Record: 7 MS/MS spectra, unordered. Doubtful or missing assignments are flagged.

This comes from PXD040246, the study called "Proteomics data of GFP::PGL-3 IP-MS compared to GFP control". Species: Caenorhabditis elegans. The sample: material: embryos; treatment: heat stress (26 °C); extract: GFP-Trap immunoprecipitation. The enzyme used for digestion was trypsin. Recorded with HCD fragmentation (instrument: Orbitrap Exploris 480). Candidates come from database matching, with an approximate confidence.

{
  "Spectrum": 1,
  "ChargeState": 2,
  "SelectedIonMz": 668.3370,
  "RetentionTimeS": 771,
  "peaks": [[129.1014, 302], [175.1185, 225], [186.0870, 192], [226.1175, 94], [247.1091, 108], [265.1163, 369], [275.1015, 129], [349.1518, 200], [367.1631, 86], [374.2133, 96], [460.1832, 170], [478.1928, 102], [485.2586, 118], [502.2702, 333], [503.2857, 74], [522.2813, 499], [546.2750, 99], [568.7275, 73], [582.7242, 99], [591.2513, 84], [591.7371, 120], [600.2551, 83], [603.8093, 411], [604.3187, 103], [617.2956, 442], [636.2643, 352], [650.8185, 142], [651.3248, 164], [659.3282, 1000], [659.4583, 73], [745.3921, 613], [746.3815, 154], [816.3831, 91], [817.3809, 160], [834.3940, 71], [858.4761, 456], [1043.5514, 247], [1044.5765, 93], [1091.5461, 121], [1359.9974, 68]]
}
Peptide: EYGQLKDQAQR
Posterior probability: 0.99
Annotation: 175.1185 is y1, 186.0870 is GQ internal, 265.1163 is a2, 275.1015 is b2-H2O, 349.1518 is YGQ internal, 374.2133 is y3, 460.1832 is b4-H2O, 478.1928 is b4, 485.2586 is y8-NH3++, 502.2702 is y4, 522.2813 is y9++, 603.8093 is y10++, 617.2956 is y5, 659.3282 is prec-H2O++, 745.3921 is y6, 816.3831 is b7-H2O, 834.3940 is b7, 858.4761 is y7, 1043.5514 is y9

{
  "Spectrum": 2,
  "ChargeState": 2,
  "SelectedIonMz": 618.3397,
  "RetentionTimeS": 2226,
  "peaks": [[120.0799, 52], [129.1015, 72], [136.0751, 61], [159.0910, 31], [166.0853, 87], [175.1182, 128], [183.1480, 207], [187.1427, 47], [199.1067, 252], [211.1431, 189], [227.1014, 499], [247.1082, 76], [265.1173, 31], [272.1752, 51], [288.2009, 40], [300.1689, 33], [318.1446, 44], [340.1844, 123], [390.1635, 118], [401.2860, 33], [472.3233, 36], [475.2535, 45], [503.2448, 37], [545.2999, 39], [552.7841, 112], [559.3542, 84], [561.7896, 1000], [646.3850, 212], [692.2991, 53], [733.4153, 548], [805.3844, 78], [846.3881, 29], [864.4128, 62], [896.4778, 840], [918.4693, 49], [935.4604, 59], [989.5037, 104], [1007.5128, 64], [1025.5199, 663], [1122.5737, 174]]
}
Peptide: LPEYSSSAILR
Posterior probability: 0.90
Annotation: 136.0751 is immonium Y, 175.1182 is y1, 183.1480 is a2, 199.1067 is PE-CO internal, 211.1431 is b2, 227.1014 is PE internal, 288.2009 is y2, 340.1844 is b3, 390.1635 is PEY internal, 401.2860 is y3, 472.3233 is y4, 475.2535 is a4, 503.2448 is b4, 552.7841 is y10-H2O++, 559.3542 is y5, 561.7896 is y10++, 646.3850 is y6, 733.4153 is y7, 896.4778 is y8, 1007.5128 is y9-H2O, 1025.5199 is y9, 1122.5737 is y10

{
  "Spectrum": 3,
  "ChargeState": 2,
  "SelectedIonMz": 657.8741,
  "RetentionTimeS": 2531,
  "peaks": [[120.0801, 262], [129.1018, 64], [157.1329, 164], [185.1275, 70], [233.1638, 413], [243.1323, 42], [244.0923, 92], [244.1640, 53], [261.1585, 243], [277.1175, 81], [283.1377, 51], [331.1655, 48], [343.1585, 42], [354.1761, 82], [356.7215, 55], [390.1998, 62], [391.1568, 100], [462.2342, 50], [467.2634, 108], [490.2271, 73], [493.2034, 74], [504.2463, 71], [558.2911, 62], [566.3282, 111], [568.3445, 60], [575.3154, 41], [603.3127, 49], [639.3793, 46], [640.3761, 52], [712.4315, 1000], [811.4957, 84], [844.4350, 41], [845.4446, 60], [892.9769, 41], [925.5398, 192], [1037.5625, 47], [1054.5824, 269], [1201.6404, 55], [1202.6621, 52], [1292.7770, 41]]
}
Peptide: IFENVPANALVK
Posterior probability: 0.90
Annotation: 120.0801 is immonium F, 129.1018 is y1-H2O, 157.1329 is AL-CO internal, 185.1275 is AL internal, 233.1638 is a2, 244.0923 is EN internal, 261.1585 is b2, 277.1175 is FE internal, 283.1377 is PAN internal, 343.1585 is ENV internal, 354.1761 is PANA internal, 356.7215 is y7++, 390.1998 is b3, 391.1568 is FEN internal, 490.2271 is FENV internal, 504.2463 is b4, 566.3282 is PANALV internal, 575.3154 is a5, 603.3127 is b5, 712.4315 is y7, 811.4957 is y8, 925.5398 is y9, 1037.5625 is y10-NH3, 1054.5824 is y10, 1201.6404 is y11

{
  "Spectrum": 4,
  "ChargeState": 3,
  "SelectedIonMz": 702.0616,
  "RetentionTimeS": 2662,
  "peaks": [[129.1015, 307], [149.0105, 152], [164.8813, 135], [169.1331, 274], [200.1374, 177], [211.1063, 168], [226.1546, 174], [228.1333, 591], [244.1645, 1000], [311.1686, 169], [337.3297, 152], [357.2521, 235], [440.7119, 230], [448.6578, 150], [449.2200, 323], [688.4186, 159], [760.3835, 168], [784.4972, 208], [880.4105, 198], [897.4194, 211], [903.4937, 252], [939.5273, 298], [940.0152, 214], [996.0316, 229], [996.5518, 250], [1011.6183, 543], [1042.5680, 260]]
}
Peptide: LNAGRPQC(+57.02)PVNLNTLVIPK
Posterior probability: 0.90
Annotation: 129.1015 is y1-H2O, 200.1374 is a2, 211.1063 is b2-NH3, 226.1546 is y2-H2O, 228.1333 is b2, 244.1645 is y2, 311.1686 is PVN internal, 357.2521 is y3, 440.7119 is b8-NH3++, 449.2200 is b8++, 784.4972 is y7, 880.4105 is b8-NH3, 897.4194 is b8, 903.4937 is y16++, 996.0316 is y18++, 1011.6183 is y9

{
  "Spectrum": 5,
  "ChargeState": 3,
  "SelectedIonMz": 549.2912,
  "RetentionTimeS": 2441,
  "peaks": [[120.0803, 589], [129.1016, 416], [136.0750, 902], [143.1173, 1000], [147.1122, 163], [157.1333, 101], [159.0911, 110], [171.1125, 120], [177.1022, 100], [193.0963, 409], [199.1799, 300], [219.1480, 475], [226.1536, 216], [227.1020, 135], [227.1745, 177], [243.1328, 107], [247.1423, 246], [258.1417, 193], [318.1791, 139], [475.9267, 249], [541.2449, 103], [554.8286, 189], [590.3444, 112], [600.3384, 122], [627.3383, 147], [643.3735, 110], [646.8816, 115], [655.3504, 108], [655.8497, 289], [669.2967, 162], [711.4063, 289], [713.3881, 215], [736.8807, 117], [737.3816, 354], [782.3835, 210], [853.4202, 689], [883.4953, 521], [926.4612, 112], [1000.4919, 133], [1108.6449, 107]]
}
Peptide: GYPEIALHFVKDEK
Posterior probability: 0.60
Annotation: 120.0803 is immonium F, 129.1016 is y1-H2O, 136.0750 is immonium Y, 147.1122 is y1, 193.0963 is a2, 258.1417 is y2-H2O, 475.9267 is y12+++, 600.3384 is y10++, 655.8497 is y11-H2O++, 713.3881 is y12++

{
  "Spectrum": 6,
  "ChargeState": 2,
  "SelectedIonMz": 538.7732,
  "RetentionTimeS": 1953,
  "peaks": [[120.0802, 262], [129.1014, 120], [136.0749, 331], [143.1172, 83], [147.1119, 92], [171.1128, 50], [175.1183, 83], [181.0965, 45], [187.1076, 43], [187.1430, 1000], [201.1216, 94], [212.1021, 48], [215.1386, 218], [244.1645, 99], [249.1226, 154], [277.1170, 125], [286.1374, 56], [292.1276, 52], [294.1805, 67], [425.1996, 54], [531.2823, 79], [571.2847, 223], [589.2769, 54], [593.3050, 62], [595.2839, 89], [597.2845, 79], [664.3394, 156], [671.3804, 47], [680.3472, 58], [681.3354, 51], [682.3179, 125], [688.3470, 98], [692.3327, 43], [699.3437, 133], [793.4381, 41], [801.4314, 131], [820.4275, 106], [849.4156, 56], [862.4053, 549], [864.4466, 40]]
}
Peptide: TLYQGGYFK
Posterior probability: 0.99
Annotation: 120.0802 is immonium F, 129.1014 is y1-H2O, 136.0749 is immonium Y, 147.1119 is y1, 187.1430 is a2, 215.1386 is b2, 249.1226 is y4-NH3++, 292.1276 is YQ internal, 294.1805 is y2, 571.2847 is y5, 682.3179 is y6-NH3, 699.3437 is y6, 862.4053 is y7

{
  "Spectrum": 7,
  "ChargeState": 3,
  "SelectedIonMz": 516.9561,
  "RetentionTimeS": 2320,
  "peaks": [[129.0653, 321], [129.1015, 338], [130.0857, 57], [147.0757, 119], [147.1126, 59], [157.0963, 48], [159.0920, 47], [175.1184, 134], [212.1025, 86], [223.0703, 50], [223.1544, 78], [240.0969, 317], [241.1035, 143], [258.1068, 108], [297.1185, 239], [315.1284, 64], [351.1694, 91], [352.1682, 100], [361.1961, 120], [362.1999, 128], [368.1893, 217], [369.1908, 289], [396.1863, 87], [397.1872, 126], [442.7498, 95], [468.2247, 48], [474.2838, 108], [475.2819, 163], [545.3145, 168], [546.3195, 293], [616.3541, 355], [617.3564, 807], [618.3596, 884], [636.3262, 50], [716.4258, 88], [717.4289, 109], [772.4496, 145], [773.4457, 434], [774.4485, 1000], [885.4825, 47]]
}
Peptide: HIEVIGLMHTSALK
Posterior probability: 0.60
Annotation: 129.1015 is y1-H2O, 130.0857 is y1-NH3, 147.1126 is y1, 223.1544 is a2, 636.3262 is b12-H2O++